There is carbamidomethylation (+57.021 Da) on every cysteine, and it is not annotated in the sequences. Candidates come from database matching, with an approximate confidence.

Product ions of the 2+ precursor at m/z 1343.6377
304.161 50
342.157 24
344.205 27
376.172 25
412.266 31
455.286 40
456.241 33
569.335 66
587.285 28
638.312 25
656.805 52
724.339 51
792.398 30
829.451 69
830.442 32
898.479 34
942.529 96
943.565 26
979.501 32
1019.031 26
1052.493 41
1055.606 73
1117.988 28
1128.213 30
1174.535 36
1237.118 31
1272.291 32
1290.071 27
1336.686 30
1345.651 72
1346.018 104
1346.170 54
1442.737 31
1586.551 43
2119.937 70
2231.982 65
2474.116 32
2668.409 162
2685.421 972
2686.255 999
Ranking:
* VIEINPYLLGTM(ox)AGGAADCSFWER, 0.90
Mods: oxidation on M12
Theoretical neutral mass: 2685.2567 Da
Intensity explained: 41%
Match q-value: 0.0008
Measured neutral mass: 2685.261 Da
Peak assignments: 304.161 y(2) +ER; 724.339 y(5) +SFW; 2231.982 y(20); 2474.116 y(22) +EI; 455.286 b(4); 569.335 b(5) +N; 829.451 b(7) +PY; 942.529 b(8) +L; 1055.606 b(9) +L; 2686.255 precursor

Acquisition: Sample source (organism): Mus musculus. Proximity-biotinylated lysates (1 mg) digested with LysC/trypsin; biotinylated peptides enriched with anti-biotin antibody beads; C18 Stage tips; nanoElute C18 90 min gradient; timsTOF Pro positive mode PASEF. Sample details: treatment: proximity-dependent biotinylation of Lima1 interactors; extract: anti-biotin antibody enrichment of biotinylated peptides. Protein cleavage by trypsin. Tandem mass spectra were obtained on timsTOF Pro. Where isotope peaks gave a fragment's charge, it was converted to its singly charged m/z.